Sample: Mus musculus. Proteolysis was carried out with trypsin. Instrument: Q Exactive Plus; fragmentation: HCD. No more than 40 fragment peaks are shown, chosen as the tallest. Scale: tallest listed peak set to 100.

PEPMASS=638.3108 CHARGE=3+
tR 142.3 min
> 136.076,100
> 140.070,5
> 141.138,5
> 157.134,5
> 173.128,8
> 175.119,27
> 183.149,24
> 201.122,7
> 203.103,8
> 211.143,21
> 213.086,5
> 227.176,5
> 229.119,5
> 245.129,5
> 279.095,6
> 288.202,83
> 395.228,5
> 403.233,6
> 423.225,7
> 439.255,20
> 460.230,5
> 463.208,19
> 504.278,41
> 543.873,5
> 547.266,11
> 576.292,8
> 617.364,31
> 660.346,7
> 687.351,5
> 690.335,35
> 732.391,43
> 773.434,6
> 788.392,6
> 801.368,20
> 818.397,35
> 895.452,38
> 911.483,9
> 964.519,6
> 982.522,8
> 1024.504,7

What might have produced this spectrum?
ETPILDGYEYDITDLR
Estimated confidence: 99%

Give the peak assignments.
* 175.119 = y1+
* 288.202 = y2+
* 403.233 = y3+
* 504.278 = y4+
* 617.364 = y5+
* 732.391 = y6+
* 895.452 = y7+
* 1024.504 = y8+
* 213.086 = b2-H2O+
* 423.225 = b4-H2O+
* 203.103 = a2+
* 183.149 = internal-PI-CO
* 201.122 = internal-LD-CO
* 211.143 = internal-PI
* 227.176 = internal-IL
* 229.119 = internal-LD
* 439.255 = internal-PILD
* 136.076 = imm. Y

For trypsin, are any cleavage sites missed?
No missed sites.